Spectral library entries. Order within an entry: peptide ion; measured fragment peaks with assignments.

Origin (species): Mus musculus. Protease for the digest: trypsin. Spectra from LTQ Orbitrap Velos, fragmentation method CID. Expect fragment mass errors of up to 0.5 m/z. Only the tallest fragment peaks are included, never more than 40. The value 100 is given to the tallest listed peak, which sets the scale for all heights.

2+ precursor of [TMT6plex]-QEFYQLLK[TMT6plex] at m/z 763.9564
230.2/23,248.2/26,358.2/32 b1,376.3/75 y1,487.3/54 b2,
489.4/56 y2,602.4/45 y3,634.3/52 b3,676.5/23,685.1/23,
695.4/28,730.5/37 y4,734.5/39,739.5/34,741.4/36,
742.5/25,743.2/24,750.6/22,755.2/62 precursor-H2O^2,755.9/32,
797.5/32 b4,822.1/36,823.5/38,832.4/35,893.5/65 y5,
894.5/27 y5 M+1,925.3/59 b5,957.4/24,1038.5/60 b6,1040.6/78 y6,
1151.6/86 b7,1169.6/61 y7,1279.6/100,1280.5/25,1297.7/27,
1368.6/34,1369.7/59,1370.7/59,1371.7/60,1372.7/63
Assignment confidence: 0.99